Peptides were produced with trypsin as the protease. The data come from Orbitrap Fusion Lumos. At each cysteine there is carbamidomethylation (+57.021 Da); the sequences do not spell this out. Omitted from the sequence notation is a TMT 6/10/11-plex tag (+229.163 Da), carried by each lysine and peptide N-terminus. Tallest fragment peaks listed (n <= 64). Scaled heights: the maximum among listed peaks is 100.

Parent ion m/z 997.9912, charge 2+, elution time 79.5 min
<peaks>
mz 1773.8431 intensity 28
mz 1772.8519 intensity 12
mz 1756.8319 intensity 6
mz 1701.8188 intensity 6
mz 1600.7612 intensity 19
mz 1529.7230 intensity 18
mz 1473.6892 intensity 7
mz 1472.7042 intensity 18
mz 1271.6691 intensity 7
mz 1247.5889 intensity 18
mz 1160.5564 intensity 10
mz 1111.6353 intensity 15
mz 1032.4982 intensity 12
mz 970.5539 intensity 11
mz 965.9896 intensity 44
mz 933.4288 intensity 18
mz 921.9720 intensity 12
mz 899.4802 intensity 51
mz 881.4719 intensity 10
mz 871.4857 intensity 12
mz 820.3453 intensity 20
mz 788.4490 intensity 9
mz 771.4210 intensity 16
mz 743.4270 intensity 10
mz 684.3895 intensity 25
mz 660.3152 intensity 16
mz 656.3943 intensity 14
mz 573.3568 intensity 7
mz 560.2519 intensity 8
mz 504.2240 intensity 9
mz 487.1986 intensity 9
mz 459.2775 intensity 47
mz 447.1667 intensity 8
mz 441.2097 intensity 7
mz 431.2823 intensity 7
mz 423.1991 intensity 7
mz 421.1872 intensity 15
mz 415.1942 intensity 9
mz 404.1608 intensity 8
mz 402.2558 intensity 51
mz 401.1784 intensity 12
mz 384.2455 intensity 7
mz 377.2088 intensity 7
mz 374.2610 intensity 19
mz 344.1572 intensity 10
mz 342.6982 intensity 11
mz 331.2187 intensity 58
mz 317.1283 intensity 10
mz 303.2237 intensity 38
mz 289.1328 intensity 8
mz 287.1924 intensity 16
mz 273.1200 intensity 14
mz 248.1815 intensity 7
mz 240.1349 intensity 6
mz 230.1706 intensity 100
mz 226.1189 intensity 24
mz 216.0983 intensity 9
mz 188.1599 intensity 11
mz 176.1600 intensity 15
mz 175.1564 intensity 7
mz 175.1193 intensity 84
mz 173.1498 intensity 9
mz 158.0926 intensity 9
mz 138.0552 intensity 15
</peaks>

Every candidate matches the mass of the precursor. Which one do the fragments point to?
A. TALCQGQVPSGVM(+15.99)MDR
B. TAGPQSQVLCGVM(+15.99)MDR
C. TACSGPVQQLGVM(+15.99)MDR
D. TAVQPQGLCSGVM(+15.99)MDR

B fits best.

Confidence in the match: high, 98%
Peaks accounted for:
m/z 175.1193: y_1
m/z 421.1872: y_3
m/z 331.2187: b_1
m/z 402.2558: b_2
m/z 459.2775: b_3
m/z 684.3895: b_5
m/z 771.4210: b_6
m/z 899.4802: b_7
m/z 1111.6353: b_9
m/z 1271.6691: b_10
m/z 158.0926: y_1-NH3
m/z 273.1200: y_2-NH3
m/z 404.1608: y_3-NH3
m/z 504.2240: y_4-CH4SO
m/z 660.3152: y_6-CH4SO
m/z 820.3453: y_7-CH4SO
m/z 933.4288: y_8-CH4SO
m/z 1032.4982: y_9-CH4SO
m/z 1160.5564: y_10-CH4SO
m/z 1247.5889: y_11-CH4SO
m/z 1472.7042: y_13-CH4SO
m/z 1529.7230: y_14-CH4SO
m/z 1600.7612: y_15-CH4SO
m/z 384.2455: b_2-H2O
m/z 881.4719: b_7-H2O
m/z 303.2237: a_1
m/z 374.2610: a_2
m/z 431.2823: a_3
m/z 656.3943: a_5
m/z 743.4270: a_6
m/z 871.4857: a_7
m/z 965.9896: prec-CH4SO++
m/z 216.0983: int QS
m/z 226.1189: int PQ
m/z 317.1283: int CGV
m/z 344.1572: int QSQ
m/z 441.2097: int PQSQ
m/z 230.1706: intact tag